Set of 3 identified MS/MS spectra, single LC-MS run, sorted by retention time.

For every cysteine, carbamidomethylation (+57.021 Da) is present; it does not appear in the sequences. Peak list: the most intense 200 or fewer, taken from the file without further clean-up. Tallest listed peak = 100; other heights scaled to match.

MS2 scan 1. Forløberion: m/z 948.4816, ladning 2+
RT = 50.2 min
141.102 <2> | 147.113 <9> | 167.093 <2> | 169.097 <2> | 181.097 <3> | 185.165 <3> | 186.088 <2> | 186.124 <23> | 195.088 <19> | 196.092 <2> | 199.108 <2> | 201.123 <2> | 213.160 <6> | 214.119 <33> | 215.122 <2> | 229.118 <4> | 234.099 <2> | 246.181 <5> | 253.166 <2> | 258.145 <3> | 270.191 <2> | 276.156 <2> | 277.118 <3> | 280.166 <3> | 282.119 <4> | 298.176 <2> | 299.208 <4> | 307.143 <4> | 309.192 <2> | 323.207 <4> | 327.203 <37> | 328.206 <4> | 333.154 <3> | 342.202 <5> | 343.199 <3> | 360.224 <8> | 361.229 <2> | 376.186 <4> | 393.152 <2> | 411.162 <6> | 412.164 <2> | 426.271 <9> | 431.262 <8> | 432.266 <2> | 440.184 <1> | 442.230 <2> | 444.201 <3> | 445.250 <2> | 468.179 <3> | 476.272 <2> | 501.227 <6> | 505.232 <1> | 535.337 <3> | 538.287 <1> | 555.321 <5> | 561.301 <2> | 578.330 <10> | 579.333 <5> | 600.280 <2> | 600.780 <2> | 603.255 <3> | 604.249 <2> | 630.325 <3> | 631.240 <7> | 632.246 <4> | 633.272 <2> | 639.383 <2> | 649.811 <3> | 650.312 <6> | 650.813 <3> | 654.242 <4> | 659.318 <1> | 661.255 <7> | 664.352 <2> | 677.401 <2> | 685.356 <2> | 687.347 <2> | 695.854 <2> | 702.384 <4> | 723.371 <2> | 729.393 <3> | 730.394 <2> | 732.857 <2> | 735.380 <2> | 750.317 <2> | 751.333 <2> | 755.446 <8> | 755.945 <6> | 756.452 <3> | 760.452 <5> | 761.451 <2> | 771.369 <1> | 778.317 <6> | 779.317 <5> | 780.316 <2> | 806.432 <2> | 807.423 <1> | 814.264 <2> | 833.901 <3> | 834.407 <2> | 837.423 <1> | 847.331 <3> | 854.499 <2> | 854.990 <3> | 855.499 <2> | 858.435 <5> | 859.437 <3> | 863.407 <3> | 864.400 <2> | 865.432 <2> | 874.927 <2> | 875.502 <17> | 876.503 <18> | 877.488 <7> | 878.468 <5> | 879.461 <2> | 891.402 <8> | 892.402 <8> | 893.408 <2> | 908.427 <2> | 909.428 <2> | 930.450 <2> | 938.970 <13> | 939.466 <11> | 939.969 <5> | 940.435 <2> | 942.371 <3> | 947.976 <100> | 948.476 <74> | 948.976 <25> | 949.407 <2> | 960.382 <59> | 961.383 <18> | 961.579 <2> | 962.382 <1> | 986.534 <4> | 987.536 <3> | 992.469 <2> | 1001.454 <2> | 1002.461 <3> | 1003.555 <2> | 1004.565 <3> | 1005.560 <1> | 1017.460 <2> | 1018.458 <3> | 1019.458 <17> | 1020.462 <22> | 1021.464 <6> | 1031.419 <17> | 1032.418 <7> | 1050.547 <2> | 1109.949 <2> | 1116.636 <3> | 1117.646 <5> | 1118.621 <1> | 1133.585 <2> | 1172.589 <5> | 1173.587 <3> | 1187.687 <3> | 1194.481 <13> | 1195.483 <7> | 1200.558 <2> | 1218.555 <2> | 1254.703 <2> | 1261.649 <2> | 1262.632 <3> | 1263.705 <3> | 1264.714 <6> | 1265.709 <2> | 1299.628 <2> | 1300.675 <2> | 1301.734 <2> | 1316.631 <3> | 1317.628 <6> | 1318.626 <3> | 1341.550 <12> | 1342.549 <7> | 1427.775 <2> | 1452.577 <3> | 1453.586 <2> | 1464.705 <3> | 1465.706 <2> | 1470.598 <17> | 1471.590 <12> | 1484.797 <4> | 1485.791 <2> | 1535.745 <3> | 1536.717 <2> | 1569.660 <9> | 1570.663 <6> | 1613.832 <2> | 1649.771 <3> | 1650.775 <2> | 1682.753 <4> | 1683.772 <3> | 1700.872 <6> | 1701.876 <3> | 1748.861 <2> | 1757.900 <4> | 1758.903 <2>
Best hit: HGSEGYFLQPTVFANVK selected as M+2 (firm)
Monoisotopic mass: 1892.9421 Da
Share of listed intensity explained: 30%
Assignments:
y1: 147.113
a2: 167.093
b2: 195.088
b2 13C: 196.092
y2: 246.181
int(PTV-H2O): 280.166
b3: 282.119
int(PTV): 298.176
int(FAN): 333.154
y3-NH3: 343.199
y3: 360.224
y3 13C: 361.229
b4-H2O: 393.152
b4: 411.162
b4 13C: 412.164
y4: 431.262
y4 13C: 432.266
b5: 468.179
b9-H2O^2: 501.227
y5-NH3: 561.301
y5: 578.330
y5 13C: 579.333
b11-H2O^2: 600.280
b11-H2O^2 13C: 600.780
a6: 603.255
int(PTVFAN): 630.325
b6: 631.240
b6 13C: 632.246
b12-H2O^2: 649.811
b12-NH3^2: 650.312
b12-NH3^2 13C: 650.813
y6: 677.401
a7: 750.317
b7: 778.317
b7 13C: 779.317
b7 13C2: 780.316
a8: 863.407
b16-H2O^2: 865.432
y8: 875.502
y8 13C: 876.503
b8: 891.402
b8 13C: 892.402
b8 13C2: 893.408
precursor-NH3^2: 938.970
precursor-NH3^2 13C: 939.466
precursor-NH3^2 13C2: 939.969
y9-NH3: 986.534
y9-NH3 13C: 987.536
b9-H2O: 1001.454
b9-H2O 13C: 1002.461
y9: 1003.555
y9 13C: 1004.565
y9 13C2: 1005.560
b9: 1019.458
b9 13C: 1020.462
b9 13C2: 1021.464
y10: 1116.636
y10 13C: 1117.646
y11: 1263.705
y11 13C: 1264.714
y11 13C2: 1265.709
b12: 1316.631
b12 13C: 1317.628
b12 13C2: 1318.626

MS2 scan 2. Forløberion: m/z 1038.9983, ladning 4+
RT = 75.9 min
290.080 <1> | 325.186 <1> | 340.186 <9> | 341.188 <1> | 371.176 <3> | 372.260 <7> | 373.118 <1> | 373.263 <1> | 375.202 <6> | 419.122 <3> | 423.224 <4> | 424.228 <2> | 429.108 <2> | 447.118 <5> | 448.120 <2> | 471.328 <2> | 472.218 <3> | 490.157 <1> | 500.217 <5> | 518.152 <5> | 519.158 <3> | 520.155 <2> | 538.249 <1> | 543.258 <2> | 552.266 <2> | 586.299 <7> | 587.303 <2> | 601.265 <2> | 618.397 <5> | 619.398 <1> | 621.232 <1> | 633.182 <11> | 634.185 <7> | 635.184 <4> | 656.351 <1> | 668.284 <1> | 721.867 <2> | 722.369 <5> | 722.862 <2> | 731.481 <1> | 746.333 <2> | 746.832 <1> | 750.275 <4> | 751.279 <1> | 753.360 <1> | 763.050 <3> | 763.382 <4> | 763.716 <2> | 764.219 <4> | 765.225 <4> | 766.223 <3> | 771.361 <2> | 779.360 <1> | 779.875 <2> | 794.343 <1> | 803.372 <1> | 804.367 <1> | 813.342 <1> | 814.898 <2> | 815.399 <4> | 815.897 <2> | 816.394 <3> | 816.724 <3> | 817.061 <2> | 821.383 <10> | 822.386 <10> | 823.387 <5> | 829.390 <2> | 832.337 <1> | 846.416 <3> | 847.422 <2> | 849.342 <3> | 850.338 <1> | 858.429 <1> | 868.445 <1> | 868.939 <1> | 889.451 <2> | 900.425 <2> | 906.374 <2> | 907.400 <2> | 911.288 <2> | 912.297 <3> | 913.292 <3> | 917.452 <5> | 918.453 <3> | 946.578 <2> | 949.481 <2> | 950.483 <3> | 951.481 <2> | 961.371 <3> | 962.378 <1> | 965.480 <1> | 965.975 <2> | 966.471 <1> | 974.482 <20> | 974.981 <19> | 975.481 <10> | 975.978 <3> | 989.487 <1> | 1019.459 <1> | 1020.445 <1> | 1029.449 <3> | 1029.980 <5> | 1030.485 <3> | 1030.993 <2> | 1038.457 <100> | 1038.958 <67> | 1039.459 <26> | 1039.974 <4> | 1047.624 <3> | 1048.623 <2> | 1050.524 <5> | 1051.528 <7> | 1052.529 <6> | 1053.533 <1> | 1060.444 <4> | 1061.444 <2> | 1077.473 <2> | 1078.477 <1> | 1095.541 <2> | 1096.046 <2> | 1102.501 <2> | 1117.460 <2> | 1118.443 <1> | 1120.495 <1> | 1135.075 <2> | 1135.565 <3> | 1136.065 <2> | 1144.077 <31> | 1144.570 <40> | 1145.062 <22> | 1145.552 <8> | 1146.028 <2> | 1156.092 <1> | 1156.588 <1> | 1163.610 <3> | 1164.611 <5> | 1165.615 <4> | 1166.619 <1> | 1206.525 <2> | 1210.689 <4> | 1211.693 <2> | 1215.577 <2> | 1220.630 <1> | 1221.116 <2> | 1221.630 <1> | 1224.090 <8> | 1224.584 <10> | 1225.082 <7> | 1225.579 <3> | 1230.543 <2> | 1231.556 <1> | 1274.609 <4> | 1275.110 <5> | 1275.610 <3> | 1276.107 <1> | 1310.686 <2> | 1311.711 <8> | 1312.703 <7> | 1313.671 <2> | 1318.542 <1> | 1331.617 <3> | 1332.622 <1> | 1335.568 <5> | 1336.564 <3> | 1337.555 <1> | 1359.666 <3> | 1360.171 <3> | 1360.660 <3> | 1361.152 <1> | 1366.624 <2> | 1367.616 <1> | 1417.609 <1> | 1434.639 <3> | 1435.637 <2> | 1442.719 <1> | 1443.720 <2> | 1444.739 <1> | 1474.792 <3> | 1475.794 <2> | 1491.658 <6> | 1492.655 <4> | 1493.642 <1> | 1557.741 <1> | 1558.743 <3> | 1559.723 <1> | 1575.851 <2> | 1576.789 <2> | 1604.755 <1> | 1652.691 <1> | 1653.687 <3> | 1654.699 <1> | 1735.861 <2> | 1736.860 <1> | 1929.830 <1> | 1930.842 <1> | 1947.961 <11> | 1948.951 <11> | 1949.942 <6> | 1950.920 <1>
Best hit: FNLPNPYACEEVGLTCPLEPDCTYTYTNTIFVKPK selected as M+1 (good)
Monoisotopic mass: 4150.9366 Da
Share of listed intensity explained: 45%
Assignments:
int(CE): 290.080
int(NLP): 325.186
int(PLE): 340.186
int(PLE) 13C: 341.188
int(CPL): 371.176
y3: 372.260
int(PDC): 373.118
y3 13C: 373.263
b3: 375.202
int(CEE): 419.122
y4: 471.328
int(PNPY): 472.218
int(ACEE): 490.157
int(CPLE): 500.217
int(PNPYA): 543.258
int(PLEPD): 552.266
b5: 586.299
b5 13C: 587.303
y5: 618.397
y5 13C: 619.398
int(PYACE): 621.232
y6: 731.481
int(PYACEE): 750.275
int(PYACEE) 13C: 751.279
y19^3: 763.050
y19^3 13C: 763.382
y19^3 13C2: 763.716
b7-NH3: 829.390
b7: 846.416
b7 13C: 847.422
y14^2: 868.445
y14^2 13C: 868.939
a8: 889.451
b8-NH3: 900.425
b8: 917.452
b8 13C: 918.453
y8: 946.578
y16-H2O^2: 965.480
y16-H2O^2 13C: 965.975
y16-H2O^2 13C2: 966.471
y16^2: 974.482
y16^2 13C: 974.981
y16^2 13C2: 975.481
y16^2 13C3: 975.978
y9: 1047.624
y9 13C: 1048.623
b9-NH3: 1060.444
b9-NH3 13C: 1061.444
b9: 1077.473
b9 13C: 1078.477
y18^2: 1095.541
y18^2 13C: 1096.046
y19-H2O^2: 1135.075
y19-NH3^2: 1135.565
y19-NH3^2 13C: 1136.065
y19^2: 1144.077
y19^2 13C: 1144.570
y19^2 13C2: 1145.062
b10: 1206.525
y10: 1210.689
y10 13C: 1211.693
y20-NH3^2: 1215.577
y20^2: 1224.090
y20^2 13C: 1224.584
y20^2 13C2: 1225.082
y20^2 13C3: 1225.579
y21^2: 1274.609
y21^2 13C: 1275.110
y21^2 13C2: 1275.610
y21^2 13C3: 1276.107
b11-NH3: 1318.542
b11: 1335.568
b11 13C: 1336.564
y23^2: 1359.666
y23^2 13C: 1360.171
b12-NH3: 1417.609
b12: 1434.639
b12 13C: 1435.637
y12: 1474.792
y12 13C: 1475.794
b13: 1491.658
b13 13C: 1492.655
y13: 1575.851
b14: 1604.755
y14: 1735.861
y14 13C: 1736.860
y16: 1947.961
y16 13C: 1948.951
y16 13C2: 1949.942

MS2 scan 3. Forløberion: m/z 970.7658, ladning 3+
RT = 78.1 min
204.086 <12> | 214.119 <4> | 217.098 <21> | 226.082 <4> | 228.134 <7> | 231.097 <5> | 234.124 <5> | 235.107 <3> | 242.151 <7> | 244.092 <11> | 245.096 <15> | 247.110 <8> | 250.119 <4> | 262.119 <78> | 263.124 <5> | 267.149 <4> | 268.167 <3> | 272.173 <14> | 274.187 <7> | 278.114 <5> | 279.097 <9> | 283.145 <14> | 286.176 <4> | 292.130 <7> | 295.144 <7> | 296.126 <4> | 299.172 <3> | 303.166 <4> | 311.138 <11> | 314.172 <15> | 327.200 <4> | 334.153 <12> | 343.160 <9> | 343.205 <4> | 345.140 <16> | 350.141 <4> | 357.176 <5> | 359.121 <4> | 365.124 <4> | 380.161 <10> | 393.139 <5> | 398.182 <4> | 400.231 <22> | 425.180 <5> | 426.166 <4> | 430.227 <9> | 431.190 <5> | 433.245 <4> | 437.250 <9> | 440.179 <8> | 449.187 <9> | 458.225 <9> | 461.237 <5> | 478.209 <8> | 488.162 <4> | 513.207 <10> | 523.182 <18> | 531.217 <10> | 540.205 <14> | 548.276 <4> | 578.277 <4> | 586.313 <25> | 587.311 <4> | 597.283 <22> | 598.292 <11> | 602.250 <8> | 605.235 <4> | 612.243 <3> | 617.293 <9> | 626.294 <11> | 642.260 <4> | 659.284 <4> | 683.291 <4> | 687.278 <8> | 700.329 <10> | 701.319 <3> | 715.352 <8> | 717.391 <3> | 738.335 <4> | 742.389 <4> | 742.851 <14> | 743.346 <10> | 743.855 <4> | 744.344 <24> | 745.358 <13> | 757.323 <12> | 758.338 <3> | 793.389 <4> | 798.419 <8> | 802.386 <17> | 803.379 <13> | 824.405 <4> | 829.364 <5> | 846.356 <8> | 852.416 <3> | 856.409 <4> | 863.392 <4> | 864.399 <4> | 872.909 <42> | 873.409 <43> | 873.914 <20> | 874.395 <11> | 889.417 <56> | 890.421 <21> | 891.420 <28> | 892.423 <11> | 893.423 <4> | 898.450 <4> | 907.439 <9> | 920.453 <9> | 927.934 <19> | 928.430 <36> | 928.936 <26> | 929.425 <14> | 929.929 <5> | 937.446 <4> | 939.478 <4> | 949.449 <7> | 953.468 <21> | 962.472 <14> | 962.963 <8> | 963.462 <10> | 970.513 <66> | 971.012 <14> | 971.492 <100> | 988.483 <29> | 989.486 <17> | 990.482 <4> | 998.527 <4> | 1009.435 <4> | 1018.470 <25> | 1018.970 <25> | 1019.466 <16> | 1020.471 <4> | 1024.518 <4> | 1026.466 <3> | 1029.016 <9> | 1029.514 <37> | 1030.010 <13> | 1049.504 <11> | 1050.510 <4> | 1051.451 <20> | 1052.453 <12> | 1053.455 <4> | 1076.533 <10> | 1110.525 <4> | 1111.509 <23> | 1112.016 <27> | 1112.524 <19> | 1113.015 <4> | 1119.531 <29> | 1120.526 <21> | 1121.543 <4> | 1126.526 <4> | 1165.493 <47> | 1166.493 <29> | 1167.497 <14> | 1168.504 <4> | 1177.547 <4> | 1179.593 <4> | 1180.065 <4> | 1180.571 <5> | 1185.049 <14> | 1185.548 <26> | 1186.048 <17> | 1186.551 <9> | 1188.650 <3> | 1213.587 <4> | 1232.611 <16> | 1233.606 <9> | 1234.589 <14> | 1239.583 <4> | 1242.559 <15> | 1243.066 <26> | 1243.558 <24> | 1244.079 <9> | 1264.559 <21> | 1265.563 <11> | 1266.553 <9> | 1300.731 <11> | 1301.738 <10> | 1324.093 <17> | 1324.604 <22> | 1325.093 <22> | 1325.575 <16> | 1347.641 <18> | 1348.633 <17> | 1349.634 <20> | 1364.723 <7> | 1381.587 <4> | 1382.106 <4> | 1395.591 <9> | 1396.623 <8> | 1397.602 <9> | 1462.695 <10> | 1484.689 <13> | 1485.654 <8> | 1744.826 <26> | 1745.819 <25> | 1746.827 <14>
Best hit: FNYDFWYQPYHDIMVSSEWGAPR selected as M+2 (firm)
Monoisotopic mass: 2907.2751 Da
Share of listed intensity explained: 50%
Assignments:
a2: 234.124
b2-NH3: 245.096
int(NY-CO): 250.119
b2: 262.119
b2 13C: 263.124
y2: 272.173
int(NY): 278.114
int(YD): 279.097
int(YQ): 292.130
int(FW): 334.153
y3: 343.205
int(NYD): 393.139
int(PYH): 398.182
y4: 400.231
b3: 425.180
int(YDF): 426.166
int(WYQ): 478.209
int(PYHD): 513.207
b4-NH3: 523.182
b4: 540.205
y5: 586.313
y5 13C: 587.311
int(YDFW): 612.243
int(PYHDI): 626.294
a5: 659.284
b5: 687.278
y6: 715.352
y13^2: 742.851
y13^2 13C: 743.346
y13^2 13C2: 743.855
y7: 802.386
y15-NH3^2: 864.399
y15^2: 872.909
y15^2 13C: 873.409
y15^2 13C2: 873.914
y8: 889.417
y8 13C: 890.421
y8 13C2: 891.420
y8 13C3: 892.423
y16-H2O^2: 927.934
y16-NH3^2: 928.430
y16-NH3^2 13C: 928.936
y9: 988.483
y9 13C: 989.486
y9 13C2: 990.482
y17^2: 1018.470
y17^2 13C: 1018.970
y17^2 13C2: 1019.466
y18^2: 1111.509
y18^2 13C: 1112.016
y18^2 13C2: 1112.524
y10: 1119.531
y10 13C: 1120.526
y19^2: 1185.049
y19^2 13C: 1185.548
y19^2 13C2: 1186.048
y19^2 13C3: 1186.551
y11: 1232.611
y11 13C: 1233.606
y20^2: 1242.559
y20^2 13C: 1243.066
y20^2 13C2: 1243.558
y21^2: 1324.093
y21^2 13C: 1324.604
y12: 1347.641
y12 13C: 1348.633
y12 13C2: 1349.634
y13: 1484.689
y15: 1744.826
y15 13C: 1745.819
y15 13C2: 1746.827

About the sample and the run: The sample under study is from Psylliodes chrysocephalus. The sample: material: whole body, adult females (pool of 4). Enzyme: trypsin. Precursors were fragmented using HCD; instrument: Q Exactive.